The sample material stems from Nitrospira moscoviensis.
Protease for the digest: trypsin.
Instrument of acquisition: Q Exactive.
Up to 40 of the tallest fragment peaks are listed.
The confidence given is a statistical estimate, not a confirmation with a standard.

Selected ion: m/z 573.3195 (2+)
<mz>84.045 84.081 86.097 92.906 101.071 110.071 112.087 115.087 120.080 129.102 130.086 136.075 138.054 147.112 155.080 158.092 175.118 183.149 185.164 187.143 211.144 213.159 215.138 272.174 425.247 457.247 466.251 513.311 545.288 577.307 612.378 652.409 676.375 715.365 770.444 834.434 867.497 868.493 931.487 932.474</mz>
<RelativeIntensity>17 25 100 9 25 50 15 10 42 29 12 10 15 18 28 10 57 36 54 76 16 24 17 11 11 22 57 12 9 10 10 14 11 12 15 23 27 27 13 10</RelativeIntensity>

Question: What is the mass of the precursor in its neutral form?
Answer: Neutral mass = 2 × (m/z − 1.00728) = 1144.624 Da.

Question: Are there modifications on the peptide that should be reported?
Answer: Yes, list oxidation on M7.

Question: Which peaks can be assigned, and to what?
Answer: 175.12 [y1 +R], 577.31 [y5], 676.38 [y6 +V], 834.43 [y8 +GT], 931.49 [y9 +P], 466.25 [y9(2+)], 215.14 [b2 +TI], 158.09 [y1-NH3], 513.31 [y5-CH4SO], 612.38 [y6-CH4SO], 770.44 [y8-CH4SO], 867.50 [y9-CH4SO], 457.25 [y9-H2O(2+)], 187.14 [a2], 155.08 [int(PG)], 183.15 [int(IP-CO)], 211.14 [int(IP)], 86.10 [immonium L/I], 112.09 [immonium R-NH3], 868.49 [y9-CH4SO 13C]

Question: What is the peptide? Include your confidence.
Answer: TIPGTVM[+15.9949]ALAR
Match probability: 99%

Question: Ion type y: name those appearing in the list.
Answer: y1, y5, y6, y8 and y9.

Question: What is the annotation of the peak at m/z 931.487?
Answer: Ion y9 is the peak at m/z 931.487: the last 9 residues (PGTVMALAR), charge 1+.